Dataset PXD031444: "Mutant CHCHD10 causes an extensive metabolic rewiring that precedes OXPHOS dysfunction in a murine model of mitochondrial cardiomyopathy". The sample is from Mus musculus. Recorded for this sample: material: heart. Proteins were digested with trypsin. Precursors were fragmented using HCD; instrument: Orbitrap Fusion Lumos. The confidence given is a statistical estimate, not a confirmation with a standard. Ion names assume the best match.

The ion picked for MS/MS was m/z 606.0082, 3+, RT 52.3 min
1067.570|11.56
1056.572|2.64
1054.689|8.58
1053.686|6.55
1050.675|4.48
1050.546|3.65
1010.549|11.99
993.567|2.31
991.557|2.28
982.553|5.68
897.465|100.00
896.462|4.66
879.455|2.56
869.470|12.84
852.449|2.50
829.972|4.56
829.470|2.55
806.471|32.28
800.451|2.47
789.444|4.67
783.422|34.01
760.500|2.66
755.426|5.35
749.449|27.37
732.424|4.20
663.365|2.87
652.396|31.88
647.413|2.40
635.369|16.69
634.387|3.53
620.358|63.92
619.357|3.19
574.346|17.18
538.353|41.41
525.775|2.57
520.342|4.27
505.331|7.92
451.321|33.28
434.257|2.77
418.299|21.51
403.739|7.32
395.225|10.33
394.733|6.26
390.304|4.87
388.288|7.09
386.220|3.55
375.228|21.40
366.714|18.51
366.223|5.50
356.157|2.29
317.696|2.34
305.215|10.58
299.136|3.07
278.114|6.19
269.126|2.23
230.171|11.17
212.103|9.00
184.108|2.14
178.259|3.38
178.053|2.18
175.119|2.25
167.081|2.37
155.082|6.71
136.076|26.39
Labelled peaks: 451.321 y(1), 538.353 y(2), 652.396 y(3), 749.449 y(4), 375.228 y(4)++, 806.471 y(5), 403.739 y(5)++, 418.299 b(1), 505.331 b(2), 620.358 b(3), 783.422 b(4), 897.465 b(5), 1010.549 b(6), 1067.570 b(7), 520.342 y(2)-H2O, 634.387 y(3)-H2O, 635.369 y(3)-NH3, 317.696 y(3)-H2O++, 732.424 y(4)-NH3, 366.223 y(4)-H2O++, 366.714 y(4)-NH3++, 789.444 y(5)-NH3, 394.733 y(5)-H2O++, 395.225 y(5)-NH3++, 879.455 b(5)-H2O, 1050.546 b(7)-NH3, 390.304 a(1), 755.426 a(4), 869.470 a(5), 982.553 a(6), 155.082 internal-GP, 184.108 internal-PN-CO, 212.103 internal-PN, 269.126 internal-GPN, 278.114 internal-YN, 299.136 internal-PNS, 356.157 internal-GPNS, 136.076 Imm-Y, 305.215 cleaved tag
Sequences that fit:
1. (tmtpro)-LSDYNIGPNSK(tmtpro): near certain, 99%
Formula: C68[13C]14H132N16[15N]4O25
Matched intensity: 85%
Residues the ladder does not order: none